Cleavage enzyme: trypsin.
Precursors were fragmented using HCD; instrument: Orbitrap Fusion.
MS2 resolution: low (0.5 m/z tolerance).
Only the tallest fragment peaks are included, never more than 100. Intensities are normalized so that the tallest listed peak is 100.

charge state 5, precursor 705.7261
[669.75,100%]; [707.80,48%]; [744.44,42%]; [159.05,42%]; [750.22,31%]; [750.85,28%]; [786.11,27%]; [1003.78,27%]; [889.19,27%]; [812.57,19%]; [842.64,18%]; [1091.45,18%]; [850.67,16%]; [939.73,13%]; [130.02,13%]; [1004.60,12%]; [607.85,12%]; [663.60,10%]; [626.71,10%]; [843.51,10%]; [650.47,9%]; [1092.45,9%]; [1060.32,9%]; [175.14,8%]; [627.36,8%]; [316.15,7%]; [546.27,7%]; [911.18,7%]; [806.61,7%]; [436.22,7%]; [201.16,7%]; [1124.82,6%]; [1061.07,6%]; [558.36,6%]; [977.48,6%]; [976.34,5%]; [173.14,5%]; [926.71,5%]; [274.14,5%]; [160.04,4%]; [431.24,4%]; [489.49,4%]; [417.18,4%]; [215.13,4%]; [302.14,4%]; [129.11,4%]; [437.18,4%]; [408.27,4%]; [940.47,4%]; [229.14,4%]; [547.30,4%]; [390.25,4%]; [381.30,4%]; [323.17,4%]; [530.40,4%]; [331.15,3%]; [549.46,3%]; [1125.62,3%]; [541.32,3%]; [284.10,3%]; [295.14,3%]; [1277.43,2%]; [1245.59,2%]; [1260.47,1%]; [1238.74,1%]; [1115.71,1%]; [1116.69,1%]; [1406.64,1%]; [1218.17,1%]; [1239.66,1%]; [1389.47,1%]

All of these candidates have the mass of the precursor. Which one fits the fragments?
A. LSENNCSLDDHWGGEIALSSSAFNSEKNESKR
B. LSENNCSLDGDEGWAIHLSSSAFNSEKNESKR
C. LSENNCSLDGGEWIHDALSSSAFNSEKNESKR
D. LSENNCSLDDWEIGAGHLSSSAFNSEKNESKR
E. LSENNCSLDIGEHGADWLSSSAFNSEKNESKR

(D)
Ion types: b and y; matched: 19 for A, 23 for B, 24 for C, 30 for D and 22 for E.

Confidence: firm, 99%
Marked peaks:
| m/z | ion |
|---|---|
| 175.14 | y1 +R |
| 390.25 | y3 +SK |
| 381.30 | y6(2+) +KNE |
| 977.48 | y8 +SE |
| 489.49 | y8(2+) |
| 786.11 | y14(2+) |
| 842.64 | y15(2+) +L |
| 911.18 | y16(2+) +H |
| 607.85 | y16(3+) |
| 939.73 | y17(2+) +G |
| 626.71 | y17(3+) |
| 650.47 | y18(3+) +A |
| 1003.78 | y19(2+) +G |
| 669.75 | y19(3+) |
| 1060.32 | y20(2+) +I |
| 1124.82 | y21(2+) +E |
| 750.22 | y21(3+) |
| 850.67 | y23(3+) +DW |
| 889.19 | y24(3+) +D |
| 201.16 | b2 +LS |
| 558.36 | b5 +ENN |
| 976.34 | b9 |
| 1277.43 | b11 +DW |
| 1406.64 | b12 +E |
| 663.60 | y19-18(3+) |
| 541.32 | b5-17 |
| 173.14 | a2 |
| 302.14 | a3 |
| 744.44 | y6-17 or y21-18(3+) |
| 1091.45 | b10 or y9 |
| 159.05 | imm. W |